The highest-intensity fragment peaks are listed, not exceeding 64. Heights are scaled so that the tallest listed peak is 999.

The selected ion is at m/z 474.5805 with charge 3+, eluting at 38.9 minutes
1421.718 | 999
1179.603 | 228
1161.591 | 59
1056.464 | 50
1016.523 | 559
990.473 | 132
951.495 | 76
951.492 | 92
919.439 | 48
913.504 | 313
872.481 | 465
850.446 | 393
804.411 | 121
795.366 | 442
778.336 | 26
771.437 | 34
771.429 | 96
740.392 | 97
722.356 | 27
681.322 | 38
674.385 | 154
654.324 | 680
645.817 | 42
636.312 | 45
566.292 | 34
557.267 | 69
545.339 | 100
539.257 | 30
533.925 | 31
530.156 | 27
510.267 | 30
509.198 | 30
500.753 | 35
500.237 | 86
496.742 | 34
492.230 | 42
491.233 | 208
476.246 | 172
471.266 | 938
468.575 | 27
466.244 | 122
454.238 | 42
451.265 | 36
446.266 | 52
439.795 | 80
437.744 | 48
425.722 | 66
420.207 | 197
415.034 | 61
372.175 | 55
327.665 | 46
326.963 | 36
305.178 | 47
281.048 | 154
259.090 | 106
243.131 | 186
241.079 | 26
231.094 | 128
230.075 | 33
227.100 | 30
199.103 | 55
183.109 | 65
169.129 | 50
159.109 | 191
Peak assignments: {"b2": 243.131, "y3": 305.178, "y6^2": 327.665, "b3": 372.175, "y4": 420.207, "y8^2": 425.722, "parent-18^3": 468.575, "y9^2": 476.246, "y5-18": 539.257, "y5": 557.267, "y6-18": 636.312, "y12-18^2": 645.817, "y6": 654.324, "y8": 850.446, "y9": 951.492, "y11-18": 1161.591, "y11": 1179.603, "parent": 1421.718}
Proposed peptides:
  IEEVTPVPHDGTK	0.99
PTMs: none; Monoisotopic mass: 1420.7198 Da; Share of listed intensity explained: 38%; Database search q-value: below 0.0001; Source protein: Small ribosomal subunit protein uS11 (rps11, A0A1N5VW12); Protein positions: 105-117; Taxon: Cuniculiplasma divulgatum; Measured neutral mass: 1420.720 Da; Stretches of unproven order: I1-E2, P6-V7, G11-K13

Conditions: Organism: Cuniculiplasma divulgatum. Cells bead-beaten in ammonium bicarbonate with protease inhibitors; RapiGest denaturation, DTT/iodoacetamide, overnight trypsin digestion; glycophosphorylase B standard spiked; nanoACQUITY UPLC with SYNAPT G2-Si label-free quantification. Experimental condition: strain: S5 (JCM 30642T); material: cells; medium: modified DSMZ medium 88. The digest was prepared with trypsin.